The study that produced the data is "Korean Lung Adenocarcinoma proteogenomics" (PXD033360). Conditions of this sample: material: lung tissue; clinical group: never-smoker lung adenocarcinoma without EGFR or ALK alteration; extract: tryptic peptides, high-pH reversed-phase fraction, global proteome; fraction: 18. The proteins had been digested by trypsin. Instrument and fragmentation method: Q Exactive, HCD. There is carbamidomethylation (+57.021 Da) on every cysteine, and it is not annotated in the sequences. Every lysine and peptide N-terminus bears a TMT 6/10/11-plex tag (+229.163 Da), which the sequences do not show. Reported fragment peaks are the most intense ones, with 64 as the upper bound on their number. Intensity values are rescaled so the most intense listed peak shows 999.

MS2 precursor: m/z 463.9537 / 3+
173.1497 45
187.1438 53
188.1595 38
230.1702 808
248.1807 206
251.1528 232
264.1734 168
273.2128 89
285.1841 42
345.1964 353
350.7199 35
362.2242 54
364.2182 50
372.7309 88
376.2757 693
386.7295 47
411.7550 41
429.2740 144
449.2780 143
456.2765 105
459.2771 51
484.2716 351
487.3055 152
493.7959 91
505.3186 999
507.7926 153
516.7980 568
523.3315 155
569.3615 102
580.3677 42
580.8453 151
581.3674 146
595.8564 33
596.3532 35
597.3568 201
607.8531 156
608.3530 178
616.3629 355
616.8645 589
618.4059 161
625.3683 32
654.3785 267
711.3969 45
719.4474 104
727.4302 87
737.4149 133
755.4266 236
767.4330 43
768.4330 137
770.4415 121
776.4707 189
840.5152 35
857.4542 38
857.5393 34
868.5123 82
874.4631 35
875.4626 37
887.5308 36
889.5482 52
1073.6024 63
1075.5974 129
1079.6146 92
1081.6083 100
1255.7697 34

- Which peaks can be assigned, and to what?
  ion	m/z
whole tag	230.1702
b2^2	251.1528
b1	345.1964
y1	376.2757
b5^2	386.7295
b2-17	484.2716
y2-18	487.3055
y2	505.3186
b7^2	507.7926
y7^2	523.3315
b3-17	597.3568
y3	618.4059
b4-17	654.3785
y4	719.4474
b5-17	755.4266
y5	776.4707
b6-17	868.5123
y6	889.5482

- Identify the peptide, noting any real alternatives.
  - DRIGTLEK (high)

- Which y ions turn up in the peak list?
  y1, y2, y3, y4, y5, y6 and y7.

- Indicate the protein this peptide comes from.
  Kinectin (KTN1, Q86UP2), residues 378 to 385.

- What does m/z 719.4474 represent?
  Assignment for m/z 719.4474: y4, i.e. the last 4 residues (TLEK), charge 1+.

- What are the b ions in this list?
  b1, b2, b5 and b7.